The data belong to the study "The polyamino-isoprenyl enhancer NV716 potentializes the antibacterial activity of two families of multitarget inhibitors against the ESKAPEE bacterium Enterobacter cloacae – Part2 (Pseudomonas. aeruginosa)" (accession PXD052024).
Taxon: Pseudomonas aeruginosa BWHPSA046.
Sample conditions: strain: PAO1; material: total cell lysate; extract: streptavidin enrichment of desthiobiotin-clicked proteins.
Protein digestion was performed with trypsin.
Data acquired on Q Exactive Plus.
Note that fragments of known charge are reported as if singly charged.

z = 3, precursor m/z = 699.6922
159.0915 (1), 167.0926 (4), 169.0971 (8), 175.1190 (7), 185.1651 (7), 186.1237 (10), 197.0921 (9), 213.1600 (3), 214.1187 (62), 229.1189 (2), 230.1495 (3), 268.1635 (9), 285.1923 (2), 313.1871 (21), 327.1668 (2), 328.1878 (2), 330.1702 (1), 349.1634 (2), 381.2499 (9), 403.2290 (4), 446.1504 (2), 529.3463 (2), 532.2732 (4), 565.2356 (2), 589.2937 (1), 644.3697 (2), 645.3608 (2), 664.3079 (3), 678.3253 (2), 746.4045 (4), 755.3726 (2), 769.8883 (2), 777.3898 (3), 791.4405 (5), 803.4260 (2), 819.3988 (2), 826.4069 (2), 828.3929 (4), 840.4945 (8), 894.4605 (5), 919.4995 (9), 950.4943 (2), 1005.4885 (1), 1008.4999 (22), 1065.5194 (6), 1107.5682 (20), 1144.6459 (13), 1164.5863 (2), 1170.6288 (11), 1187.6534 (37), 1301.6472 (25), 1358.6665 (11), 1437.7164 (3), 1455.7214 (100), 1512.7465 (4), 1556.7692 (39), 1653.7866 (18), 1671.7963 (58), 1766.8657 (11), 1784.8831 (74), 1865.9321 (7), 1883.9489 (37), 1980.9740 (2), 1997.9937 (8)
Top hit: VNVIDTPGH[Carbamidomethyl]VDFTIEVER (confidence 65%) / something unlisted (confidence 35%)
Interpreted peaks:
mz,ion
175.1190,y1+
403.2290,y3+
532.2732,y4+
645.3608,y5+
746.4045,y6+
1008.4999,y8+
1107.5682,y9+
1301.6472,y10+
1358.6665,y11+
1455.7214,y12+
1556.7692,y13+
1671.7963,y14+
1784.8831,y15+
1883.9489,y16+
1997.9937,y17+
214.1187,b2+
313.1871,b3+
1437.7164,y12-H2O+
769.8883,y13-H2O++
1653.7866,y14-H2O+
1766.8657,y15-H2O+
1865.9321,y16-H2O+
1980.9740,y17-NH3+
197.0921,b2-NH3+
186.1237,a2+
285.1923,a3+
185.1651,int VI-CO
213.1600,int VI
229.1189,int ID
328.1878,int VID
349.1634,int PGH[Carbamidomethyl]